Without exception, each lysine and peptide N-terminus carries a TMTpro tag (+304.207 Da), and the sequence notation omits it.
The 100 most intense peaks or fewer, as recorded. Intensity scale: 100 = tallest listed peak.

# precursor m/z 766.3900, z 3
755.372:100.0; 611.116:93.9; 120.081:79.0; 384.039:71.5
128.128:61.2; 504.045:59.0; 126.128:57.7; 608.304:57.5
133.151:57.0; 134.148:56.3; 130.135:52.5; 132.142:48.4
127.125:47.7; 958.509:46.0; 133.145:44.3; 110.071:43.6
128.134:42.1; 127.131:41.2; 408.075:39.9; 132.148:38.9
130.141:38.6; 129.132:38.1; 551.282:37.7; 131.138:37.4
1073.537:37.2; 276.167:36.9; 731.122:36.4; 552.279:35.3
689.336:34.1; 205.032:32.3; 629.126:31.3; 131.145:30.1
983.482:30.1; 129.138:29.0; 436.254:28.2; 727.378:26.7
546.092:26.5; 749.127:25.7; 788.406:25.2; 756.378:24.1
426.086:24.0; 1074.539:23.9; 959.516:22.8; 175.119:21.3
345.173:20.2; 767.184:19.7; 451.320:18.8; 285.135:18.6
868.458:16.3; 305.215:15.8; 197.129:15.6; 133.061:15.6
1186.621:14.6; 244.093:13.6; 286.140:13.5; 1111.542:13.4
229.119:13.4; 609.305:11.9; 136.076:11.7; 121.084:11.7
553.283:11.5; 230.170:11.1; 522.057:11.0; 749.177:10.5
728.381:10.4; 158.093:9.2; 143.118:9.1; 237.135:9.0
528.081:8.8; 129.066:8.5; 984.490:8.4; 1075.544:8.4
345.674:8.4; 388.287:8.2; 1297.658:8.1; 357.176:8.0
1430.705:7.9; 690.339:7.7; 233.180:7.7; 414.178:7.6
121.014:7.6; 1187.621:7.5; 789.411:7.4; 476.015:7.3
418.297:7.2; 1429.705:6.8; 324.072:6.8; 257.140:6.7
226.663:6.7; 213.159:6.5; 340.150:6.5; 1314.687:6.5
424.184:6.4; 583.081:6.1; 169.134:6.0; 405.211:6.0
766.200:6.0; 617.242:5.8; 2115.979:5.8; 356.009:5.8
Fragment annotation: 175.119 (y1), 276.167 (y2), 405.211 (y3), 689.336 (y5), 345.173 (y5 2+), 788.406 (y6), 958.509 (y8), 1073.537 (y9), 1186.621 (y10), 1314.687 (y11), 1429.705 (y12), 436.254 (b1), 551.282 (b2), 608.304 (b3), 755.372 (b4), 868.458 (b5), 983.482 (b6), 1111.542 (b7), 158.093 (y1-NH3), 1297.658 (y11-NH3), 727.378 (a4), 213.159 (int. IV), 229.119 (int. ID), 237.135 (int. VH), 244.093 (int. DQ), 257.140 (int. HF-CO), 285.135 (int. HF), 286.140 (int. IDG), 357.176 (int. IDQ), 414.178 (int. HFE), 110.071 (H immonium), 120.081 (F immonium), 305.215 (intact tag), 126.128 (reporter), 127.125 (reporter), 127.131 (reporter), 128.128 (reporter), 128.134 (reporter), 129.132 (reporter), 129.138 (reporter), 130.135 (reporter), 130.141 (reporter), 131.138 (reporter), 131.145 (reporter), 132.142 (reporter), 132.148 (reporter), 133.145 (reporter), 133.151 (reporter), 134.148 (reporter), 121.084 (F immonium isotope), 345.674 (y5 2+ isotope), 609.305 (b3 isotope), 690.339 (y5 isotope), 728.381 (a4 isotope), 756.378 (b4 isotope), 789.411 (y6 isotope), 959.516 (y8 isotope), 984.490 (b6 isotope), 1074.539 (y9 isotope), 1075.544 (y9 2nd isotope), 1187.621 (y10 isotope), 1430.705 (y12 isotope)
Suggested sequence: MN[Deamidated]GFIDQIDGIVHFETR
Confidence: 99%
Mods: deamidation on N2
Bond coverage: 14 of 16
Species: Homo sapiens
Measured neutral mass: 2296.148 Da
Order not fixed by the main ion series: G10-I11, H13-F14

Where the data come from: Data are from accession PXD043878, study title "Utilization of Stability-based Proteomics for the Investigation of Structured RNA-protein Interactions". Organism: Homo sapiens. Conditions of this sample: strain: LNCaP; material: nuclear lysate. The peptides come from proteins digested with trypsin. Fragmentation: HCD; instrument: Orbitrap Exploris 480.